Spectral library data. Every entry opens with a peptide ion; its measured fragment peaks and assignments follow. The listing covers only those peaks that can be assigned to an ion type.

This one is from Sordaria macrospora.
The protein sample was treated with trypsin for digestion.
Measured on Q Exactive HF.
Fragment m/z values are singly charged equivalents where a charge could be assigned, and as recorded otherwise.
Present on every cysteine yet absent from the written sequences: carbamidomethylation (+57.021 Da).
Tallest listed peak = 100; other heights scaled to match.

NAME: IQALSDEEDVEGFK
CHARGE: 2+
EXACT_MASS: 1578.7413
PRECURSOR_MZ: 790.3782
> 120.082;28 = immonium F
> 129.103;35 = y1-H2O
> 130.087;13 = y1-NH3
> 147.113;22 = y1
> 200.103;8 = int QA
> 225.124;33 = b2-NH3
> 242.150;100 = b2
> 294.181;4 = y2
> 296.159;7 = b3-NH3
> 313.187;77 = b3
> 351.202;17 = y3
> 480.245;9 = y4
> 579.314;6 = y5
> 694.331;4 = y6
> 823.371;6 = y7
> 1154.474;21 = y10
> 1267.571;8 = y11
> 1338.598;31 = y12
Estimated probability: 0.99

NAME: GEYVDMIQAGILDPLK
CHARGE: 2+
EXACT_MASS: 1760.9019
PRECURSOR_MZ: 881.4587
> 129.103;9 = y1-H2O
> 130.087;9 = y1-NH3
> 136.076;100 = immonium Y
> 147.113;17 = y1
> 159.077;7 = a2
> 183.149;13 = int PL-CO
> 187.072;13 = b2
> 201.124;2 = int LD-CO
> 211.145;16 = int PL
> 219.079;4 = int DM-CO
> 229.118;2 = int LD
> 235.145;16 = int YV-CO
> 242.150;4 = int IQ
> 247.076;4 = int DM
> 260.198;5 = y2
> 263.139;5 = int YV
> 326.171;6 = int LDP
> 339.240;2 = y3-H2O
> 346.145;2 = int VDM
> 350.136;40 = b3
> 357.250;64 = y3
> 360.159;2 = int DMI
> 370.207;2 = int IQAG
> 378.167;13 = int YVD
> 421.211;3 = a4
> 449.204;2 = b4
> 472.279;14 = y4
> 546.222;4 = b5-H2O
> 564.228;4 = b5
> 585.361;11 = y5
> 695.270;2 = b6
> 755.467;20 = y7
> 826.505;18 = y8
> 936.551;2 = y9-H2O
> 937.541;16 = y9-NH3
> 954.560;14 = y9
> 1067.643;16 = y10
> 1198.685;9 = y11
> 1313.717;11 = y12
Estimated probability: 0.99

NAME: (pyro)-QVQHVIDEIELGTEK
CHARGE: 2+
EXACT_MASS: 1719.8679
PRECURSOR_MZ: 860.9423
> 129.103;29 = y1-H2O
> 130.087;16 = y1-NH3
> 147.113;24 = y1
> 183.113;6 = a2
> 209.141;16 = int HV-CO
> 228.135;5 = int VQ
> 237.136;17 = int HV
> 258.146;9 = y2-H2O
> 276.156;6 = y2
> 377.202;8 = y3
> 416.214;6 = y4-H2O
> 434.224;28 = y4
> 448.229;42 = a4
> 476.224;100 = b4
> 547.306;50 = y5
> 575.297;49 = b5
> 688.376;8 = b6
> 803.405;8 = b7
> 918.478;6 = y8
> 932.446;10 = b8
> 1033.501;9 = y9
> 1146.587;35 = y10
> 1174.581;7 = b10
> 1245.640;6 = y11
Estimated probability: 0.99

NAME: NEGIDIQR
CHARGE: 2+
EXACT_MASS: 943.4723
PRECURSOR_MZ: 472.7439
> 216.099;41 = a2
> 226.083;39 = b2-H2O
> 244.093;50 = b2
> 286.150;8 = y2-NH3
> 301.117;14 = b3
> 416.261;9 = y3
> 531.290;48 = y4
> 644.367;13 = y5
> 701.394;100 = y6
Estimated probability: 0.99

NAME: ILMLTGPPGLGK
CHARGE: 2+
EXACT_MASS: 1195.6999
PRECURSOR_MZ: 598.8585
> 84.081;5 = immonium K-NH3
> 86.097;100 = immonium L/I
> 104.053;9 = immonium M
> 129.102;4 = y1-H2O
> 147.113;3 = y1
> 199.181;44 = a2
> 217.138;17 = int LM-CO
> 227.176;45 = b2
> 245.133;4 = int LM
> 358.216;5 = b3
> 471.295;3 = b4
> 568.347;10 = y6
> 625.365;14 = y7
> 726.414;16 = b7
> 839.503;3 = y9
> 970.533;4 = y10
Estimated probability: 0.99

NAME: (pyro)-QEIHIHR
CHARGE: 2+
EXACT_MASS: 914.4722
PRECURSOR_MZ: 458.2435
> 86.097;75 = immonium L/I
> 110.072;100 = immonium H
> 175.119;62 = y1
> 312.178;47 = y2
> 425.262;47 = y3
> 491.228;17 = b4
> 562.317;15 = y4
Estimated probability: 0.99